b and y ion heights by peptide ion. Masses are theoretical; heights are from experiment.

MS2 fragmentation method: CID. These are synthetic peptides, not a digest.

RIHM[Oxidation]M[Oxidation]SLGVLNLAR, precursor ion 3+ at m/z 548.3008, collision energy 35
ion at 1170.612, 5 b10
ion at 1089.609, 9 y10
ion at 1057.528, 27 b9
ion at 958.460, 32 b8
ion at 942.573, 63 y9
ion at 901.438, 30 b7
ion at 855.541, 89 y8
ion at 788.354, 28 b6
ion at 742.457, 1000 y7
ion at 701.322, 74 b5
ion at 699.373, 175 b12++
ion at 687.355, 76 y12++
ion at 685.436, 216 y6
ion at 642.831, 114 b11++
ion at 618.826, 52 y11++
ion at 586.367, 714 y5
ion at 585.810, 125 b10++
ion at 554.287, 50 b4
ion at 529.268, 907 b9++
ion at 479.733, 706 b8++
ion at 473.283, 666 y4
ion at 471.790, 917 y9++
ion at 451.223, 324 b7++
ion at 428.274, 262 y8++
ion at 407.251, 152 b3
ion at 394.681, 295 b6++
ion at 359.240, 73 y3
ion at 351.165, 103 b5++
ion at 343.221, 51 y6++
ion at 293.687, 46 y5++
ion at 277.647, 42 b4++
ion at 270.192, 49 b2
ion at 246.156, 69 y2
ion at 237.145, 12 y4++
ion at 204.129, 23 b3++
ion at 180.124, 3 y3++
ion at 175.119, 51 y1

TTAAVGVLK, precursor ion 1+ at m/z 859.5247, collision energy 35
ion at 758.477, 41 y8
ion at 713.419, 242 b8
ion at 657.429, 356 y7
ion at 600.335, 613 b7
ion at 586.392, 437 y6
ion at 515.355, 661 y5
ion at 501.267, 563 b6
ion at 444.245, 137 b5
ion at 416.287, 1000 y4
ion at 359.265, 164 y3
ion at 345.177, 104 b4
ion at 274.140, 32 b3
ion at 260.197, 70 y2

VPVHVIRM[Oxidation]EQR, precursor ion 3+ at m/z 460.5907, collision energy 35
ion at 848.441, 1 y6
ion at 801.509, 1 b7
ion at 645.408, 21 b6
ion at 640.848, 795 y10++
ion at 603.327, 21 b10++
ion at 592.322, 802 y9++
ion at 579.255, 10 y4
ion at 542.788, 1000 y8++
ion at 539.297, 245 b9++
ion at 532.324, 28 b5
ion at 474.776, 254 b8++
ion at 474.258, 254 y7++
ion at 433.256, 93 b4
ion at 432.220, 21 y3
ion at 424.724, 113 y6++
ion at 401.258, 35 b7++
ion at 368.182, 33 y5++
ion at 303.178, 203 y2
ion at 296.197, 114 b3
ion at 217.132, 3 b4++
ion at 197.128, 149 b2
ion at 175.119, 17 y1

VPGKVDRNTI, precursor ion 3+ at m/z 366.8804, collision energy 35
ion at 902.505, 1 y8
ion at 845.484, 1 y7
ion at 717.389, 2 y6
ion at 618.321, 15 y5
ion at 503.294, 5 y4
ion at 500.283, 1000 y9++
ion at 484.270, 17 b9++
ion at 481.313, 1 b5
ion at 451.756, 113 y8++
ion at 433.746, 2 b8++
ion at 423.246, 5 y7++
ion at 382.245, 1 b4
ion at 359.198, 2 y6++
ion at 347.193, 2 y3
ion at 309.664, 2 y5++
ion at 254.150, 2 b3
ion at 252.150, 1 y4++
ion at 241.160, 1 b5++
ion at 233.150, 7 y2
ion at 197.128, 13 b2
ion at 132.102, 9 y1

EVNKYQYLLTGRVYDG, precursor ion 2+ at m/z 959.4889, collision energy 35
ion at 1689.859, 8 y14
ion at 1575.817, 21 y13
ion at 1564.848, 20 b13
ion at 1465.780, 26 b12
ion at 1447.722, 385 y12
ion at 1309.679, 33 b11
ion at 1284.658, 389 y11
ion at 1252.657, 86 b10
ion at 1156.600, 330 y10
ion at 1151.609, 95 b9
ion at 1038.526, 77 b8
ion at 993.536, 212 y9
ion at 925.441, 55 b7
ion at 921.973, 1000 b15++
ion at 894.968, 131 y15++
ion at 880.452, 347 y8
ion at 864.459, 166 b14++
ion at 845.433, 203 y14++
ion at 788.412, 177 y13++
ion at 782.928, 156 b13++
ion at 767.368, 401 y7
ion at 762.378, 84 b6
ion at 733.394, 122 b12++
ion at 666.321, 229 y6
ion at 655.343, 19 b11++
ion at 634.320, 99 b5
ion at 609.299, 54 y5
ion at 578.803, 17 y10++
ion at 576.308, 10 b9++
ion at 497.272, 19 y9++
ion at 471.256, 49 b4
ion at 453.198, 36 y4
ion at 354.130, 9 y3
ion at 343.161, 27 b3

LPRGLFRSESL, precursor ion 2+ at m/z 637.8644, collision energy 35
ion at 1161.637, 1 y10
ion at 1143.627, 2 b10
ion at 1064.585, 3 y9
ion at 1056.595, 1 b9
ion at 927.552, 4 b8
ion at 908.484, 129 y8
ion at 851.462, 11 y7
ion at 840.520, 3 b7
ion at 738.378, 22 y6
ion at 684.419, 28 b6
ion at 591.310, 13 y5
ion at 581.322, 1000 y10++
ion at 572.317, 89 b10++
ion at 532.796, 118 y9++
ion at 528.801, 178 b9++
ion at 464.280, 36 b8++
ion at 454.745, 6 y8++
ion at 435.209, 11 y4
ion at 426.235, 3 y7++
ion at 424.267, 9 b4
ion at 420.764, 77 b7++
ion at 367.245, 23 b3
ion at 348.177, 1 y3
ion at 296.158, 1 y5++
ion at 269.179, 2 b5++
ion at 219.134, 13 y2
ion at 211.144, 2 b2

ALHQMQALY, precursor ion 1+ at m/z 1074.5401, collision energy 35
ion at 1003.503, 4 y8
ion at 893.466, 1000 b8
ion at 890.419, 141 y7
ion at 780.382, 506 b7
ion at 753.360, 18 y6
ion at 709.345, 218 b6
ion at 625.301, 5 y5
ion at 581.286, 88 b5
ion at 494.261, 2 y4
ion at 450.246, 64 b4
ion at 366.202, 2 y3
ion at 322.187, 10 b3

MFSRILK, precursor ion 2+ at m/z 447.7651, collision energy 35
ion at 763.482, 434 y6
ion at 748.417, 1000 b6
ion at 635.333, 242 b5
ion at 616.414, 970 y5
ion at 529.382, 54 y4
ion at 522.249, 83 b4
ion at 382.245, 204 y6++
ion at 374.712, 45 b6++
ion at 373.281, 63 y3
ion at 366.148, 29 b3
ion at 308.711, 19 y5++
ion at 279.116, 162 b2
ion at 265.195, 4 y4++
ion at 260.197, 79 y2
ion at 147.113, 229 y1

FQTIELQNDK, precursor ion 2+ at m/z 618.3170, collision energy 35
ion at 1089.521, 46 b9
ion at 1088.558, 43 y9
ion at 974.494, 36 b8
ion at 960.500, 1000 y8
ion at 860.451, 119 b7
ion at 859.452, 293 y7
ion at 746.368, 425 y6
ion at 732.393, 61 b6
ion at 544.783, 40 y9++
ion at 504.241, 144 y4
ion at 490.266, 65 b4
ion at 480.753, 20 y8++
ion at 430.230, 11 y7++
ion at 377.182, 121 b3
ion at 376.183, 112 y3
ion at 309.166, 6 y5++
ion at 276.134, 348 b2
ion at 262.140, 21 y2

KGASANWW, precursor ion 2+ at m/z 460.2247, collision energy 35
ion at 791.347, 17 y7
ion at 734.326, 13 y6
ion at 715.352, 1000 b7
ion at 663.289, 47 y5
ion at 576.257, 52 y4
ion at 529.273, 587 b6
ion at 505.219, 126 y3
ion at 415.230, 249 b5
ion at 391.176, 531 y2
ion at 257.161, 85 b3
ion at 208.119, 1 b5++
ion at 172.600, 1 b4++

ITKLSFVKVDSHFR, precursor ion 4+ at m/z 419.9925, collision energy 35
ion at 1016.650, 1 b9
ion at 987.537, 1 y8
ion at 917.582, 16 b8
ion at 888.469, 8 y7
ion at 789.487, 39 b7
ion at 782.436, 1 y13++
ion at 760.374, 37 y6
ion at 731.912, 8 y12++
ion at 690.419, 18 b6
ion at 678.388, 4 b12++
ion at 667.864, 237 y11++
ion at 661.305, 41 y5
ion at 611.322, 215 y10++
ion at 609.858, 9 b11++
ion at 567.806, 111 y9++
ion at 566.342, 505 b10++
ion at 546.278, 36 y4
ion at 543.350, 23 b5
ion at 521.960, 1000 y13+++
ion at 501.617, 27 b13+++
ion at 494.272, 56 y8++
ion at 488.277, 819 y12+++
ion at 459.295, 59 b8++
ion at 459.246, 59 y3
ion at 456.318, 13 b4
ion at 452.594, 30 b12+++
ion at 445.579, 111 y11+++
ion at 444.738, 91 y7++
ion at 407.884, 28 y10+++
ion at 406.908, 19 b11+++
ion at 395.247, 23 b7++
ion at 380.690, 81 y6++
ion at 378.873, 25 y9+++
ion at 377.897, 9 b10+++
ion at 345.713, 5 b6++
ion at 343.234, 33 b3
ion at 331.156, 18 y5++
ion at 329.851, 36 y8+++
ion at 322.187, 154 y2
ion at 306.532, 1 b8+++
ion at 273.643, 493 y4++
ion at 272.179, 9 b5++
ion at 254.129, 3 y6+++
ion at 230.127, 110 y3++
ion at 221.107, 2 y5+++
ion at 215.139, 50 b2
ion at 175.119, 27 y1
ion at 172.121, 1 b3++

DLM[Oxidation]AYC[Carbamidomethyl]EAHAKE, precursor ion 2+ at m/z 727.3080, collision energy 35
ion at 1306.555, 18 b11
ion at 1225.498, 99 y10
ion at 1178.460, 467 b10
ion at 1107.423, 536 b9
ion at 1078.462, 953 y9
ion at 1007.425, 875 y8
ion at 970.365, 247 b8
ion at 899.327, 116 b7
ion at 844.362, 1000 y7
ion at 770.285, 99 b6
ion at 684.331, 258 y6
ion at 669.794, 717 y11++
ion at 653.781, 424 b11++
ion at 613.252, 842 y10++
ion at 610.254, 291 b5
ion at 589.734, 31 b10++
ion at 555.289, 344 y5
ion at 554.215, 21 b9++
ion at 539.735, 415 y9++
ion at 484.251, 397 y4
ion at 447.191, 357 b4
ion at 376.154, 371 b3
ion at 347.193, 277 y3
ion at 276.155, 214 y2
ion at 229.118, 34 b2

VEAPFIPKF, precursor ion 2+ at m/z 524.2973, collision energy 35
ion at 948.519, 61 y8
ion at 882.508, 31 b8
ion at 819.476, 1000 y7
ion at 754.413, 34 b7
ion at 748.439, 865 y6
ion at 657.361, 583 b6
ion at 651.386, 52 y5
ion at 544.277, 25 b5
ion at 504.318, 51 y4
ion at 474.763, 8 y8++
ion at 441.758, 23 b8++
ion at 410.242, 455 y7++
ion at 397.208, 12 b4
ion at 391.234, 692 y3
ion at 374.723, 184 y6++
ion at 326.197, 13 y5++
ion at 300.155, 342 b3
ion at 294.181, 41 y2
ion at 252.663, 1 y4++
ion at 229.118, 613 b2
ion at 166.086, 16 y1